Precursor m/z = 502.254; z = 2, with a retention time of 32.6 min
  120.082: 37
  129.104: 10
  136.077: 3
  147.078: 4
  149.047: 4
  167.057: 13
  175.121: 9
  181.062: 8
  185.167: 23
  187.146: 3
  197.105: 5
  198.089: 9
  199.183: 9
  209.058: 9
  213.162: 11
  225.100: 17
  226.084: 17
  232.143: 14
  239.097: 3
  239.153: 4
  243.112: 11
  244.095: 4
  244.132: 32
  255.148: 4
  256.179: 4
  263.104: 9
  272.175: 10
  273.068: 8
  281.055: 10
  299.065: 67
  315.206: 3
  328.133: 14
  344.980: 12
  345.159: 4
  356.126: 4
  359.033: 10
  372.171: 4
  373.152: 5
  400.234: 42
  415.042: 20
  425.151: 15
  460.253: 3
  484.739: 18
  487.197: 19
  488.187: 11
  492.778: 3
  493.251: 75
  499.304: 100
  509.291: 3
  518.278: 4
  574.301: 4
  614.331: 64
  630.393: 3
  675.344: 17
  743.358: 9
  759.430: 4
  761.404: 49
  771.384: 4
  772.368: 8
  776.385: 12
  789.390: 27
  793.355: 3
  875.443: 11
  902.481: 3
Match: QNFDVRPQ (almost certain, 99%)
Mods: none | Bonds covered: 7 of 7
Interpreted peaks: y4+ 499.304; precursor-H2O++ 493.251; y5+ 614.331; y6+ 761.404; y3+ 400.234; F immonium 120.082; y2+ 244.132; b4-H2O+ 487.197; b2-NH3+ 226.084; b2-H2O+ 225.100; b4-NH3+ 488.187; b2+ 243.112; y7+ 875.443; int FD 263.104; b6-NH3+ 743.358; b3-NH3+ 373.152; y1+ 147.078; int FDVR 518.278; int VR 256.179; b3-H2O+ 372.171

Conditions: Organism: Homo sapiens. These are HCD spectra.